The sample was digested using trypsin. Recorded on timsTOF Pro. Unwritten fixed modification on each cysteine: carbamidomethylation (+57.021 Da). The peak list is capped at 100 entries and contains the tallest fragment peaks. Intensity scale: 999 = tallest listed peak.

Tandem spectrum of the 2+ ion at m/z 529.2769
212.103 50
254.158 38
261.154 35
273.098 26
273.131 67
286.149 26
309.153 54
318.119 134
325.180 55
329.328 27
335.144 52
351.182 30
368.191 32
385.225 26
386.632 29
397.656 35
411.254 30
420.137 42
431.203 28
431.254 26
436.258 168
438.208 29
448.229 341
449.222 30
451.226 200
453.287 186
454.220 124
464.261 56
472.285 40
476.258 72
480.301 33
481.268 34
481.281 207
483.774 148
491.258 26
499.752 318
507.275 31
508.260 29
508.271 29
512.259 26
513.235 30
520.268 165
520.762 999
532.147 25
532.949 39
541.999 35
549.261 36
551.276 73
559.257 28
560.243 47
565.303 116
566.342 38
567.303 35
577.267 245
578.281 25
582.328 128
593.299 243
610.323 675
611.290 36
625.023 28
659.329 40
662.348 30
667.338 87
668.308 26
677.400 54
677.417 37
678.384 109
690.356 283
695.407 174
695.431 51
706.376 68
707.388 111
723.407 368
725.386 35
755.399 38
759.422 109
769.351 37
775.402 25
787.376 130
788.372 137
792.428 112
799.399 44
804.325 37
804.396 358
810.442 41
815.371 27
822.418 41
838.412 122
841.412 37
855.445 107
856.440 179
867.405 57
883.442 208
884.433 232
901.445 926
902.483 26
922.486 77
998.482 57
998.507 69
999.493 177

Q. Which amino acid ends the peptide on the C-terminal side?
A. Arginine, written R.

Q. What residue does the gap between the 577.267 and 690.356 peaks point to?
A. The spacing of 113.089 matches leucine or isoleucine (L/I), whose residue mass is 113.084.

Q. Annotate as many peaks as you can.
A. 335.144 -> y2 +CR, 448.229 -> y3 +L, 577.267 -> y4 +E, 690.356 -> y5 +I, 804.396 -> y6 +N, 901.445 -> y7 +P, 451.226 -> y7^2, 254.158 -> b2 +RP, 481.281 -> b4 +NI, 610.323 -> b5 +E, 723.407 -> b6 +L, 883.442 -> b7 +C, 318.119 -> y2-17, 431.203 -> y3-17, 559.257 -> y4-18, 560.243 -> y4-17, 787.376 -> y6-17, 884.433 -> y7-17, 464.261 -> b4-17, 593.299 -> b5-17, 706.376 -> b6-17, 453.287 -> a4, 582.328 -> a5, 695.407 -> a6, 855.445 -> a7, 520.268 -> p-18^2, 520.762 -> p-17^2, 567.303 -> internal-PNIEL

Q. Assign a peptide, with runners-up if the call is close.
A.
- RPNIELCR (secure, 99%)
Another precursor seems to contribute: HYGGLTGLNK, charge 2, m/z 530.28; its peaks: 261.154 -> y2, 431.254 -> y4, 759.422 -> y8, 799.399 -> b8, 922.486 -> y9